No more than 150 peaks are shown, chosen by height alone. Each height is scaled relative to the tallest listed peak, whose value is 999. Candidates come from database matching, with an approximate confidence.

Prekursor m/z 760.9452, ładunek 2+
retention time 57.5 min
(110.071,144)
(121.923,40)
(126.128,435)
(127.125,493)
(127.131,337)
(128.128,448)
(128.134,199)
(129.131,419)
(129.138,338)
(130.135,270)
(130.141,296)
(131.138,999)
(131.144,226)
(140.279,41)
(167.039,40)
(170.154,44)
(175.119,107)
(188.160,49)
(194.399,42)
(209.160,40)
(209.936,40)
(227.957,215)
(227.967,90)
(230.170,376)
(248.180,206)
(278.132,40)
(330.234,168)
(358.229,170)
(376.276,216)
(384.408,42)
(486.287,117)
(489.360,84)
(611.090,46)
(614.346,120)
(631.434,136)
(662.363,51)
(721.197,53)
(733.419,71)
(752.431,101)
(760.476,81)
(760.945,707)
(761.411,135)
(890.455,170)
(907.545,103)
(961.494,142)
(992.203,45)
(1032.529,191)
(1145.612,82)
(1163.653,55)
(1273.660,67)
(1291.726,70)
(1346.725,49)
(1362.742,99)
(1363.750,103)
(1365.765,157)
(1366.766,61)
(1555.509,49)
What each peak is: 376.276 -> y1 +K(tmt), 489.360 -> y2 +L, 631.434 -> y4 +AA, 907.545 -> y6 +FE, 1163.653 -> y8 +QQ, 358.229 -> b1 +(tmt)-Q, 486.287 -> b2 +Q, 614.346 -> b3 +Q, 890.455 -> b5 +FE, 961.494 -> b6 +A, 1032.529 -> b7 +A, 1145.612 -> b8 +L, 330.234 -> a1, 752.431 -> precursor-NH3++, 760.945 -> precursor++, 230.170 -> cleaved tag, 126.128 -> reporter ion, 127.125 -> reporter ion, 127.131 -> reporter ion, 128.128 -> reporter ion, 128.134 -> reporter ion, 129.131 -> reporter ion, 129.138 -> reporter ion, 130.135 -> reporter ion, 130.141 -> reporter ion, 131.138 -> reporter ion, 131.144 -> reporter ion
Possible sequences:
1) (tmt)-QQQFEAALK(tmt)	99%
Elemental formula: C63[13C]8H115N15[15N]2O19 | Theoretical neutral mass: 1519.8764 Da | Precursor mass error: -0.4 ppm | Explained intensity: 76% | Bonds covered: 7 of 8 | Protein match: Pre-mRNA-splicing factor syf1 homolog (fand, A1Z9G2) | Position in protein: 445-453 | Species: Drosophila melanogaster | Observed mass: 1519.876 Da

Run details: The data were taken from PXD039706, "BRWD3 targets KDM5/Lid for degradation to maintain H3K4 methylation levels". Sample species: Drosophila melanogaster. Recorded for this sample: material: embryos; time: 18-24 h after egg laying; extract: anti-HA immunoprecipitation; mixed conditions: BRWD3-HA IP and Oregon-R control IP, 3 replicates each. Protease: trypsin. MS2 spectra: HCD, acquired on Orbitrap Fusion.